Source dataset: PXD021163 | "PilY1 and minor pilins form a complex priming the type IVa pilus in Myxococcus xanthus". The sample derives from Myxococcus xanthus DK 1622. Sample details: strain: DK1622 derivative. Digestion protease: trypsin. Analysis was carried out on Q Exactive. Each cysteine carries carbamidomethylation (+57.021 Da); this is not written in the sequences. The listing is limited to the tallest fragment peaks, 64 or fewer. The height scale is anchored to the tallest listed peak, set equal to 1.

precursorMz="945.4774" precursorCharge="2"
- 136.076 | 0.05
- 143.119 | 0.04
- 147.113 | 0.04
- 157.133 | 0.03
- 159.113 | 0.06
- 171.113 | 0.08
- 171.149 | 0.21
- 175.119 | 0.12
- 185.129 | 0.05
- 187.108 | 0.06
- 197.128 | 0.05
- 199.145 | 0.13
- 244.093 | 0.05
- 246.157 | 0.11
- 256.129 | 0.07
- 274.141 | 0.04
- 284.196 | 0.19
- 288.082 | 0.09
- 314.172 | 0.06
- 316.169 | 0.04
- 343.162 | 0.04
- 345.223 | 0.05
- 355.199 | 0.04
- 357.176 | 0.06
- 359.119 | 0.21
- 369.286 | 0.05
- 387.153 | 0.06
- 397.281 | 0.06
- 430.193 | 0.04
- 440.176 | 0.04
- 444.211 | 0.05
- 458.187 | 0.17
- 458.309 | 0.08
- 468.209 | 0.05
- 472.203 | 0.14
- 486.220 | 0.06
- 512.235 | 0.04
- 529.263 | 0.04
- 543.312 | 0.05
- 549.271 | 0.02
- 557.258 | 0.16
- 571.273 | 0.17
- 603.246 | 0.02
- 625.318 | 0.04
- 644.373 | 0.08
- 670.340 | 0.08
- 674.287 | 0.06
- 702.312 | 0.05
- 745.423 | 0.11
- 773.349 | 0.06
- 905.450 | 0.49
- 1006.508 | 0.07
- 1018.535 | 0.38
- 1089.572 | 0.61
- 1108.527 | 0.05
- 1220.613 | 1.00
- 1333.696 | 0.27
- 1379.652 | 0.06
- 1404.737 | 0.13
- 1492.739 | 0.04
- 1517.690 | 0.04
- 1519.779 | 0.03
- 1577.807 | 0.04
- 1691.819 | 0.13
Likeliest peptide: VVDGDAIMAICTGELVAR
Certainty: confident
Modified residues: only the fixed ones | Share of listed intensity explained: 74% | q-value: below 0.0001 | Protein's organism: Myxococcus xanthus | Order taken from the database: G4-D5, G13-E14
Annotated peaks: 143.119 internal VA-CO; 157.133 internal AI-CO; 171.113 internal VA; 171.149 a2; 175.119 y1; 185.129 internal AI; 199.145 b2; 244.093 internal GDA; 246.157 y2; 284.196 internal LVA; 288.082 internal DGD; 314.172 b3; 316.169 internal AIM; 345.223 y3; 357.176 internal GDAI; 359.119 internal DGDA; 387.153 internal VDGD; 458.309 y4; 468.209 b5-H2O; 486.220 b5; 529.263 a6; 557.258 b6; 644.373 y6; 670.340 b7; 745.423 y7; 905.450 y8; 1018.535 y9; 1089.572 y10; 1220.613 y11; 1333.696 y12; 1404.737 y13; 1691.819 y16